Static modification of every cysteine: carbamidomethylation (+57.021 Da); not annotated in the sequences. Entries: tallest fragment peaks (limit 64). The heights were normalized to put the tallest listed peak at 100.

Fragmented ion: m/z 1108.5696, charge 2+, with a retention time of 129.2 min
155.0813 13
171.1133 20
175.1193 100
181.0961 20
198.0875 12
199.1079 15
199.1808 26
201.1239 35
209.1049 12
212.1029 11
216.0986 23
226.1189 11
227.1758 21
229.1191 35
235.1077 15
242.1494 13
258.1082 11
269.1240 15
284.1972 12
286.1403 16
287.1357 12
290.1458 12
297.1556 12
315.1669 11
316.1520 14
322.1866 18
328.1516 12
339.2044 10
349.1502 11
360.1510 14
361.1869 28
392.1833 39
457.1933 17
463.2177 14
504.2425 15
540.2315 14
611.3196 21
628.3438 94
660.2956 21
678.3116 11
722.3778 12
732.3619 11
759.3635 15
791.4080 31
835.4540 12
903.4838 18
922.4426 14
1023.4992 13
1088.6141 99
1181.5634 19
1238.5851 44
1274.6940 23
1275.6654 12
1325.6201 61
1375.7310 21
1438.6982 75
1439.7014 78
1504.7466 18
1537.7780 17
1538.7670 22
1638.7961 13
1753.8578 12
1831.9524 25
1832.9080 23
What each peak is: 175.1193 [y1] | 199.1808 [a2] | 227.1758 [b2] | 284.1972 [b3] | 322.1866 [y2] | 328.1516 [internal-PTE] | 457.1933 [internal-PTEE] | 722.3778 [y6] | 835.4540 [y7] | 1088.6141 [y10] | 1274.6940 [y11] | 1375.7310 [y12] | 1831.9524 [y16]
Match: LLGTPTEETWPGVLALSEFR
Match probability: 99%
Not ruled out: -
Mods: none
Monoisotopic mass: 2215.1525 Da
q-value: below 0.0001
Protein match: Protein kinase domain-containing protein (CDK18, A0ABI7XF06)
Protein positions: 390-409
Species: Felis catus
Likely interfering peptide: DLYANTVLSGGTTMYPGIADR (2+), giving 229.1191 [b2] | 290.1458 [y2] | 392.1833 [b3] | 463.2177 [b4] | 628.3438 [y6] | 678.3116 [b6] | 791.4080 [y7] | 922.4426 [y8] | 1023.4992 [y9] | 1181.5634 [y11] | 1238.5851 [y12] | 1325.6201 [y13] | 1438.6982 [y14] | 1537.7780 [y15]

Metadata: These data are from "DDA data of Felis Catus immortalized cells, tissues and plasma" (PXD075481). The sample was prepared from Felis catus. Sample details: material: brain tissue; health: healthy. enzyme=trypsin. Precursors were fragmented using HCD; instrument: Q Exactive HF.